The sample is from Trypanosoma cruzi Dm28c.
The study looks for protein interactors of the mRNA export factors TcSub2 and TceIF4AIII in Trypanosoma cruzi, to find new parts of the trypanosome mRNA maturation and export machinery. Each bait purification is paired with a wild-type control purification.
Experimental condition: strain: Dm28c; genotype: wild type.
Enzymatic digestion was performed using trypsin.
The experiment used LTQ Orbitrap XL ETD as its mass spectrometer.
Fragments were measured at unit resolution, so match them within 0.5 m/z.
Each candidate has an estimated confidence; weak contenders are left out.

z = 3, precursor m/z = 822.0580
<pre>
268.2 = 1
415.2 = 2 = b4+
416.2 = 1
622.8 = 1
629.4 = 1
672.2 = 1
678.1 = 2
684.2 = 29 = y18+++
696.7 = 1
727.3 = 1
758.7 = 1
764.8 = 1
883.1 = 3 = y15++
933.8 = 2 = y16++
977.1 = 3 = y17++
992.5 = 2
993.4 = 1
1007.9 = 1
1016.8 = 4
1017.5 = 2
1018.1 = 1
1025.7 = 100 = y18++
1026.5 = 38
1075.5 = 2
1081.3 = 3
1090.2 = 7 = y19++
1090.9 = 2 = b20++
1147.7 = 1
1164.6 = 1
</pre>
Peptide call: ATLEPSTC(+57.02)NVNLTASYLC(+57.02)QGHK
ID confidence: 90%
Modifications: carbamidomethylation on C8 and carbamidomethylation on C18
Molecular formula: C103H166N30O36S2
Calculated monoisotopic mass: 2463.1522 Da
Precursor error: -0.0 ppm
Intensity explained: 68%
Protein: Uncharacterized protein (TCDM_06028, V5BCY2)
Residues whose order the peaks leave open: A1-L3, C8-G20, H21-K22